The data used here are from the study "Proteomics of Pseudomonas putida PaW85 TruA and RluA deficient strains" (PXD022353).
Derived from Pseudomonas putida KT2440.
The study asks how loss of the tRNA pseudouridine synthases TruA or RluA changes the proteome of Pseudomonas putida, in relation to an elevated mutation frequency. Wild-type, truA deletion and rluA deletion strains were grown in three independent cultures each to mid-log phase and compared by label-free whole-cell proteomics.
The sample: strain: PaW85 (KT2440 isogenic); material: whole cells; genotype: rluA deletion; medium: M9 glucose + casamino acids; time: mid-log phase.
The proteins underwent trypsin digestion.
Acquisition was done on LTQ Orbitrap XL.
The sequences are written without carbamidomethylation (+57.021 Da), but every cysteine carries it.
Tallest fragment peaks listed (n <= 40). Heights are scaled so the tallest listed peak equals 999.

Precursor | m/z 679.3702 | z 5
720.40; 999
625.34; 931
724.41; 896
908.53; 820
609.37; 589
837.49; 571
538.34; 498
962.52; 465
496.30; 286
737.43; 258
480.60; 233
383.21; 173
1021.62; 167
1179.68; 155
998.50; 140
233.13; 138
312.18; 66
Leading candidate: KAGPALAAGCTMVLKPASQTPYSALALVELAHR - 90%
Chemical formula: C150H250N42O43S2 | Monoisotopic mass: 3391.8108 Da | Error: +1.1 ppm | Explained intensity: 98% | Bonds covered: 15 of 32 | From protein: Glutarate-semialdehyde dehydrogenase (davD, Q88RC0) | Organism: Pseudomonas putida | Measured neutral mass: 3391.815 Da | Order taken from the database: K1-L6, A8-G9, C10-T11, M12-K15, P16-T20, P21-Y22, S23-A24, H32-R33
Peak annotations:
312.18,y2
383.21,y3
480.60,y13^3
496.30,y4
538.34,b6
609.37,b7
625.34,y5
720.40,y13^2
724.41,y6
737.43,b9
837.49,y7
908.53,y8
962.52,y18^2
998.50,b11
1021.62,y9
1179.68,y11